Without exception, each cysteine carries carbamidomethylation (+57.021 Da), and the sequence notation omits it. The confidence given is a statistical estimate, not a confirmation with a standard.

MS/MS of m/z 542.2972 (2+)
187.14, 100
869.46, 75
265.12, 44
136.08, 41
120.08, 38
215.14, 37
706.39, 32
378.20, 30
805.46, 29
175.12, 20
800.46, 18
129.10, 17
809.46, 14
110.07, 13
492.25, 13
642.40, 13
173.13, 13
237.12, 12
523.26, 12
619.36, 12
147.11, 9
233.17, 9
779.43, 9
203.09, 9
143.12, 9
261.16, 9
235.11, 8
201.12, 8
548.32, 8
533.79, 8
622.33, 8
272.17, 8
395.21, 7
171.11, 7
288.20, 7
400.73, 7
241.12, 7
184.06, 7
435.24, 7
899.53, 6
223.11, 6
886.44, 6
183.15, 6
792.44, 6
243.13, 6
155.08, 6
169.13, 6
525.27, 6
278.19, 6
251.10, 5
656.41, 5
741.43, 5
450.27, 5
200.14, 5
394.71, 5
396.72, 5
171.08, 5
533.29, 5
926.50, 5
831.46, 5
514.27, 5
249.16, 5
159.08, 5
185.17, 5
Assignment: TIYSALM[Oxidation]IR
Conf.: firm, 99%
Modified residues: oxidation on M7
Monoisotopic mass: 1082.5794 Da
Precursor mass error: +0.4 ppm
Explained intensity: 51%
Backbone bonds with an ion: 7 of 8
Protein's organism: Homo sapiens
Neutral mass: 1082.580 Da
Fragment matches: 136.08 is imm Y, 159.08 is internal-SA, 175.12 is y1+, 187.14 is a2+, 215.14 is b2+, 223.11 is internal-YS-CO, 251.10 is internal-YS, 288.20 is y2+, 378.20 is b3+, 435.24 is y3+, 533.29 is parent-H2O++, 533.79 is parent-NH3++, 548.32 is y4+, 619.36 is y5+, 642.40 is y6-CH4SO+, 706.39 is y6+, 805.46 is y7-CH4SO+, 869.46 is y7+

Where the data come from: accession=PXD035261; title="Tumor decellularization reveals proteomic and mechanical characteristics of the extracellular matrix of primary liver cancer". The sample was taken from Homo sapiens. Cleaved with trypsin. Data were collected with HCD fragmentation on Orbitrap Fusion Lumos.